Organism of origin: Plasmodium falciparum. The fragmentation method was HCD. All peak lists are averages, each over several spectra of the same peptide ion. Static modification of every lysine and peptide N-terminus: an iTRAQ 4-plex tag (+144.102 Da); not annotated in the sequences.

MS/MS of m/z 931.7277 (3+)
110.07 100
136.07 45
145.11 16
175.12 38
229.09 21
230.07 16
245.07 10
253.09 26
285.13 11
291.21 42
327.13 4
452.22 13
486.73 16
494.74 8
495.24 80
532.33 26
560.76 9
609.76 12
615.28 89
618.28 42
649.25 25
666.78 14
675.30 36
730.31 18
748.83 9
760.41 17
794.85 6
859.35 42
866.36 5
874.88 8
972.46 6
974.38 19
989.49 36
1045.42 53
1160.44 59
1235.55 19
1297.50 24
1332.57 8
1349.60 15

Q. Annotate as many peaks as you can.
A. [(175.12, "y1"), (452.22, "y3"), (615.28, "y4"), (730.31, "y5"), (859.35, "y6"), (974.38, "y7"), (1045.42, "y8"), (1160.44, "y9"), (1297.50, "y10"), (649.25, "y10++"), (532.33, "b2"), (760.41, "b4"), (989.49, "b6"), (495.24, "b6++"), (560.76, "b7++"), (1235.55, "b8"), (618.28, "b8++"), (1349.60, "b9"), (675.30, "b9++"), (748.83, "b10++"), (874.88, "b12++"), (972.46, "b6-NH3"), (486.73, "b6-NH3++"), (609.76, "b8-NH3++"), (1332.57, "b9-NH3"), (666.78, "b9-NH3++"), (866.36, "b12-NH3++"), (229.09, "int(NN)"), (230.07, "int(DN)"), (245.07, "int(DE)"), (253.09, "int(HD)"), (285.13, "int(FH)"), (327.13, "int(YY)"), (110.07, "immonium H"), (136.07, "immonium Y"), (145.11, "intact tag")]

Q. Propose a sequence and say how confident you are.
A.
  KDNNNDMDNFHDADEDYYNR (prob. 0.99)

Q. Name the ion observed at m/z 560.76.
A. m/z 560.76 is b7++: the first 7 residues (KDNNNDM), charge 2+.

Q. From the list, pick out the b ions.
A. b2, b4, b6, b7, b8, b9, b10 and b12.

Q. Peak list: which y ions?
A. y1, y3, y4, y5, y6, y7, y8, y9 and y10.